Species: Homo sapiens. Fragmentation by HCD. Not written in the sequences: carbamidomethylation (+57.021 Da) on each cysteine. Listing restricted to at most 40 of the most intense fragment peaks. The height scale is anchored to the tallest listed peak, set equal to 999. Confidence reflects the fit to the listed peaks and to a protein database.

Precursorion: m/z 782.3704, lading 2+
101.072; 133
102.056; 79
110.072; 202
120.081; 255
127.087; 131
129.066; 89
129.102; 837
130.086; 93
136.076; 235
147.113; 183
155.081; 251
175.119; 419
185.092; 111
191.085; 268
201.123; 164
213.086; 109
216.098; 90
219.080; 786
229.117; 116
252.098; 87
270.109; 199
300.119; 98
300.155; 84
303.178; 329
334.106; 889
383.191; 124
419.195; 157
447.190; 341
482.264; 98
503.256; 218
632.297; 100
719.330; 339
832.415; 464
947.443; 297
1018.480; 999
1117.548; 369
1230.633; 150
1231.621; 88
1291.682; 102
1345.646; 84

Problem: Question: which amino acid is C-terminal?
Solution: Arginine, i.e. R.

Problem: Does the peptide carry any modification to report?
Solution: Yes - oxidation on M1.

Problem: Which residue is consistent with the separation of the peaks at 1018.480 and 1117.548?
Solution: The spacing of 99.068 matches valine (V), whose residue mass is 99.068.

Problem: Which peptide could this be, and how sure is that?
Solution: M(+15.99)ADLVADISEAEQR (secure)

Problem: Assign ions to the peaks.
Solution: y9 at 1018.48, b3 at 334.11, b2 at 219.08, y7 at 832.42, y1 at 175.12, y10 at 1117.55, b4 at 447.19, y6 at 719.33, y2 at 303.18, y8 at 947.44, a2 at 191.09, b2-64 at 155.08, y4 at 503.26, b3-64 at 270.11, internal-IS at 201.12, a4 at 419.20, y11 at 1230.63, Imm-Q at 101.07, b4-64 at 383.19, internal-DL at 229.12, y5 at 632.30, b5-64 at 482.26, internal-ADL at 300.16, Imm-E at 102.06

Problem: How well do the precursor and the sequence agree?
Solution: With a calculated m/z of 782.3696, the error comes to +1.0 ppm.